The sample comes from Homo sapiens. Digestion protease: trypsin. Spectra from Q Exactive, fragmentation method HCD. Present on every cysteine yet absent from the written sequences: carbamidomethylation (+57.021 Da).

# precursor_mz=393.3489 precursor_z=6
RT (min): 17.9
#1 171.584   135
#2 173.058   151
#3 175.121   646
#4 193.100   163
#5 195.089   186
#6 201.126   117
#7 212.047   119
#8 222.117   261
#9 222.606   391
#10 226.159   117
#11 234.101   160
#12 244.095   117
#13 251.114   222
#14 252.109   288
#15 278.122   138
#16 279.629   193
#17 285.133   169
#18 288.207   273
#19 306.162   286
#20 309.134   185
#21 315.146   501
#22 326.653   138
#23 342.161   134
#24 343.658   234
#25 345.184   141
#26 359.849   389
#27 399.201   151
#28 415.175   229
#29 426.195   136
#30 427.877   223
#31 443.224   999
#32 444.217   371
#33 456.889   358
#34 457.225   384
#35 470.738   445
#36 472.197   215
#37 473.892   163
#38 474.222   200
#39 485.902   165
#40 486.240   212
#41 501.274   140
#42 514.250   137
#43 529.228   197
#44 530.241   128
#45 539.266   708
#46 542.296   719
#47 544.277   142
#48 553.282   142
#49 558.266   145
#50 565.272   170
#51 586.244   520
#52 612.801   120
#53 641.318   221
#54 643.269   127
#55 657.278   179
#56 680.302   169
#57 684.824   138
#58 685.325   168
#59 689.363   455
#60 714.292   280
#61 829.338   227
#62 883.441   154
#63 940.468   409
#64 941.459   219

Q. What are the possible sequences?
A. GGHGYGGAGDASSGFHGGHFVHMR
Certainty: near certain, 99%

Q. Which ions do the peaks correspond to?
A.
* 173.058 = int GD
* 175.121 = y1
* 195.089 = int GH
* 222.117 = y3^2+
* 234.101 = b3-H2O
* 244.095 = int AGD
* 252.109 = b3
* 306.162 = y2
* 309.134 = b4
* 342.161 = int GFH
* 345.184 = y5^2+
* 359.849 = y9^3+
* 415.175 = b10^2+
* 426.195 = y3-NH3
* 427.877 = y11^3+
* 443.224 = y3
* 456.889 = y12^3+
* 457.225 = y12^3+ 13C
* 470.738 = y8^2+
* 472.197 = b5
* 485.902 = y13^3+
* 486.240 = y13^3+ 13C
* 529.228 = b6
* 539.266 = y9^2+
* 542.296 = y4
* 586.244 = b7
* 612.801 = y10^2+
* 641.318 = y11^2+
* 657.278 = b8
* 684.824 = y12^2+
* 685.325 = y12^2+ 13C
* 689.363 = y5
* 714.292 = b9
* 829.338 = b10
* 883.441 = y7
* 940.468 = y8